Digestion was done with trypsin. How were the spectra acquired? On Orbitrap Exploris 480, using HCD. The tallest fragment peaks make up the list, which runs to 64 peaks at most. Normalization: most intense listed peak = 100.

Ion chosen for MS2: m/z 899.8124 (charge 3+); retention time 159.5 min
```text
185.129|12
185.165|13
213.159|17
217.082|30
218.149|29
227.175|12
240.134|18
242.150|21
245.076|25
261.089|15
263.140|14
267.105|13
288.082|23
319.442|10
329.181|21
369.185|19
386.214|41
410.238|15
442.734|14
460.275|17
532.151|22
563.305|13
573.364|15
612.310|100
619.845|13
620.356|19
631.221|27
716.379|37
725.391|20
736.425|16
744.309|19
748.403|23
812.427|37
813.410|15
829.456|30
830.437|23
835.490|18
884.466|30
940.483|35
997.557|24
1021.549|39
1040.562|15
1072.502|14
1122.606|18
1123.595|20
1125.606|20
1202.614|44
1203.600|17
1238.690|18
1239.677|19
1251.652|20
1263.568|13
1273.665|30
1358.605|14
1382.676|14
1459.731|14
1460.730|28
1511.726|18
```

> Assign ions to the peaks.
m/z 386.214: y(3)+ +PNR
m/z 612.310: y(5)+ +PE
m/z 725.391: y(6)+ +I
m/z 812.427: y(7)+ +S
m/z 940.483: y(8)+ +Q
m/z 1202.614: y(10)+ +YV
m/z 1273.665: y(11)+ +A
m/z 1459.731: y(12)+ +W
m/z 716.379: b(6)+
m/z 884.466: b(8)+ +PA
m/z 442.734: b(8)++
m/z 997.557: b(9)+ +L
m/z 1125.606: b(10)+ +Q
m/z 563.305: b(10)++
m/z 1238.690: b(11)+ +L
m/z 619.845: b(11)++
m/z 748.403: b(13)++ +WA
m/z 369.185: y(3)-NH3+
m/z 1021.549: y(9)-H2O+
m/z 185.129: int(AL)
m/z 227.175: int(LL)
m/z 242.150: int(LQ)
m/z 263.140: int(YV)
m/z 329.181: int(QSI)
m/z 410.238: int(PALQ)

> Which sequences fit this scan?
M[+15.9949]REGLLPALQLWAYVQSIPEPNR
Match confidence: 99%
Probable co-eluting peptide: DEDGDVLGVTALEMETGEVYILEAK [z=3] - y(2)+ 218.149, b(2)+ 245.076, y(4)+ 460.275, b(5)+ 532.151, y(5)+ 573.364, b(6)+ 631.221, y(6)+ 736.425, y(7)+ 835.490, y(10)+ 1122.606, y(11)+ 1251.652, y(12)+ 1382.676, y(13)+ 1511.726